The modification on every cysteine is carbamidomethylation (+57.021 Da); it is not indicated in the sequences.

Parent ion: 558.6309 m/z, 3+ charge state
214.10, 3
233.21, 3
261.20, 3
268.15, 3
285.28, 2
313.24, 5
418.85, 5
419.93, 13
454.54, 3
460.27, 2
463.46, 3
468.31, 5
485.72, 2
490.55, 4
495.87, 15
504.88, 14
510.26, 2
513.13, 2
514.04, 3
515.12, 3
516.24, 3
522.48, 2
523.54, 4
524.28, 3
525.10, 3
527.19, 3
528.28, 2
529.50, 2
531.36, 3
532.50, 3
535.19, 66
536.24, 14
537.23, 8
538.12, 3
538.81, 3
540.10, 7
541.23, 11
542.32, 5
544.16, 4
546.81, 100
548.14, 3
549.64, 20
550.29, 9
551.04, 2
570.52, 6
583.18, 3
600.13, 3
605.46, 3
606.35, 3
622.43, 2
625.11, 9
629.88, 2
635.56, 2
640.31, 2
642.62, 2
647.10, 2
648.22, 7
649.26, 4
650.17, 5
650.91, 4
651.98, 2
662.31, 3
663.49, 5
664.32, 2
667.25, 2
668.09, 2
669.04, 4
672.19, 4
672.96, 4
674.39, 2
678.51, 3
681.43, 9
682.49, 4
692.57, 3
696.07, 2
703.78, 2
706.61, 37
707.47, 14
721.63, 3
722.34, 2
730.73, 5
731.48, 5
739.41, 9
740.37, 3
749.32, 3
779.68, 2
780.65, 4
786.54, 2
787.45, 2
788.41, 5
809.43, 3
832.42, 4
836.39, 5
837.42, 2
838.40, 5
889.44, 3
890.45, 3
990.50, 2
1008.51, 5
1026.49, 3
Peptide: VNVPETVVSTLPSGM[Oxidation]K
Confidence: near certain
Modified residues: oxidation on M15
Elemental formula: C72H124N18O25S
Calculated monoisotopic mass: 1672.8706 Da
Explained intensity: 25%
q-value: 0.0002
Order not shown by the fragments: V1-N2, P4-T6, P12-K16
What each peak is:
214.10	b2
419.93	b8²⁺
504.88	b10-H2O²⁺
535.19	y5
536.24	y5 isotope
640.31	b6
648.22	y6
681.43	y13²⁺
739.41	b7
740.37	b7 isotope
749.32	y7
836.39	y8
837.42	y8 isotope
838.40	b8
1026.49	b10

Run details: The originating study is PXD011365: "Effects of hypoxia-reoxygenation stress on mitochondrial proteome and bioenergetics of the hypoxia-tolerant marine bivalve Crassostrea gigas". organism=Magallana gigas. The sample: material: gill mitochondria; extract: phosphoprotein-enriched mitochondrial proteins. Digest: trypsin. Low-resolution MS/MS; allow 0.5 m/z on fragment masses.